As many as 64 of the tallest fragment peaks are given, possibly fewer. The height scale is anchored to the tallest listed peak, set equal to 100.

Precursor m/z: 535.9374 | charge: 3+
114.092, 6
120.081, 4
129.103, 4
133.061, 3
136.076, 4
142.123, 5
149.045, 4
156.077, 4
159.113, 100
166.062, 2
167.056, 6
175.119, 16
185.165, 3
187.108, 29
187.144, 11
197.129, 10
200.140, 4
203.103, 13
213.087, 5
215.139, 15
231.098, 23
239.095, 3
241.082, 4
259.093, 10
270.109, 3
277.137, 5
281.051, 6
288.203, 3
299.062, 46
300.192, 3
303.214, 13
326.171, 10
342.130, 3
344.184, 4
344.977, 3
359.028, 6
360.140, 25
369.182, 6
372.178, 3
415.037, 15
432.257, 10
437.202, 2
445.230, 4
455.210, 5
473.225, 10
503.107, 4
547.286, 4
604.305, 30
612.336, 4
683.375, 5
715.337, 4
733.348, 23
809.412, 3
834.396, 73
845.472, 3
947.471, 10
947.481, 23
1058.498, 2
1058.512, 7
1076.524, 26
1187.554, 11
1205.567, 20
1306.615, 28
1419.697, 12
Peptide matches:
  SVITEEITEGDEKR, probability 99%
PTMs: none
Precursor mass error: +0.6 ppm
Matched intensity: 75%
Precursor neutral mass: 1604.790 Da
Matched peaks:
mz,ion
159.113,a2
175.119,y1
187.108,b2
187.144,internal IT-CO
197.129,internal IT-H2O
203.103,internal TE-CO
213.087,internal TE-H2O
215.139,internal IT
231.098,internal TE
241.082,internal EE-H2O
259.093,internal EE
300.192,b3
303.214,y2
326.171,internal ITE-H2O
342.130,internal TEE-H2O
344.184,internal ITE
360.140,internal TEE
372.178,internal EEI
432.257,y3
473.225,internal ITEE
547.286,y4
604.305,y5
715.337,y6-H2O
733.348,y6
834.396,y7
947.481,y8
1058.512,y9-H2O
1076.524,y9
1187.554,y10-H2O
1205.567,y10
1306.615,y11
1419.697,y12

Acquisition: Sample species: Sordaria macrospora. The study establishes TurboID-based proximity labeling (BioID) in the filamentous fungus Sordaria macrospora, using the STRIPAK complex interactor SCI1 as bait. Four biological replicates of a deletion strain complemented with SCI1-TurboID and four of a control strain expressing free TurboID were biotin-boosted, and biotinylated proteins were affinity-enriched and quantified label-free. The proteins underwent trypsin digestion. The spectra were recorded on Q Exactive HF. Fragment m/z values are singly charged equivalents where a charge could be assigned, and as recorded otherwise.